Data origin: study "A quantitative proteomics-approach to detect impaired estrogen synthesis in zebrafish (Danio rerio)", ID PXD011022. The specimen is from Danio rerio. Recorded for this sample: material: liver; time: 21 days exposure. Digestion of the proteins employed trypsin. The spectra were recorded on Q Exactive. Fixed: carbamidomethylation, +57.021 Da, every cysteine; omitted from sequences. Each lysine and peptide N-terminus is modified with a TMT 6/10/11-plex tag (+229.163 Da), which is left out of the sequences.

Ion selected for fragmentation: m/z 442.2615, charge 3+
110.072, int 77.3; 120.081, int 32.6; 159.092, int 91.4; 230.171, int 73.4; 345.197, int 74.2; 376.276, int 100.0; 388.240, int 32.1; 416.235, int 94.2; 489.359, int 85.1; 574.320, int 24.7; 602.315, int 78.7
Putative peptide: DAWPHLK
Assignment confidence: 99%
Molecular formula: C57[13C]8H99N13[15N]2O14; Monoisotopic mass: 1323.7705 Da; Intensity explained: 96%; Backbone bonds with an ion: 5 of 6; Protein match: 6-phosphogluconate dehydrogenase, decarboxylating (pgd, F1Q883); Residues: 176-182; Protein's organism: Danio rerio; Neutral mass: 1323.763 Da
Labelled peaks: 110.072 = imm. H, 159.092 = imm. W, 230.171 = intact tag, 345.197 = b1, 376.276 = y1, 388.240 = a2, 416.235 = b2, 489.359 = y2, 574.320 = a3, 602.315 = b3